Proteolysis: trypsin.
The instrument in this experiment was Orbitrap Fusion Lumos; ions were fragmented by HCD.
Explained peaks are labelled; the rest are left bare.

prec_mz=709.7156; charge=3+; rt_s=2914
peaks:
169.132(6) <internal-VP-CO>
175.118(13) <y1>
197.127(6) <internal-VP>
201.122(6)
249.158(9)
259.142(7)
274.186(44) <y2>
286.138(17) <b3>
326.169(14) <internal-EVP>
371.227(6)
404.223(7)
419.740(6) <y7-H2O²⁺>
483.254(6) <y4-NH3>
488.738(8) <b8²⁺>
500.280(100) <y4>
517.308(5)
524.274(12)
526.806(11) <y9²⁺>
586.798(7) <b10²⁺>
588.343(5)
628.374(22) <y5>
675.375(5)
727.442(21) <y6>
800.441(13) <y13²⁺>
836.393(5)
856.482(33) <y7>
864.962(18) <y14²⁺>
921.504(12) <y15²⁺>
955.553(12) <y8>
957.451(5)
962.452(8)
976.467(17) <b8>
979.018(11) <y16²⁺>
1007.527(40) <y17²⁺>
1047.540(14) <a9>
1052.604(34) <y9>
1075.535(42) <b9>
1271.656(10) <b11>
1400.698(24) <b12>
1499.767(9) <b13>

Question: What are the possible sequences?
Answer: LGDIEYREVPVEVKPEVR
ID confidence: 0.99
Also possible: none

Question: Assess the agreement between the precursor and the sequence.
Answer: Error -5.7 ppm vs. calculated m/z 709.7197.

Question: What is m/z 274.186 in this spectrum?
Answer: m/z 274.186, ion y2, the last 2 residues (VR), charge 1+.

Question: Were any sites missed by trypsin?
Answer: 1 left uncut: after R7.

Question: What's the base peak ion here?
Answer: The peak at m/z 500.280 is assigned to y4, which represents the last 4 residues (PEVR), charge 1+.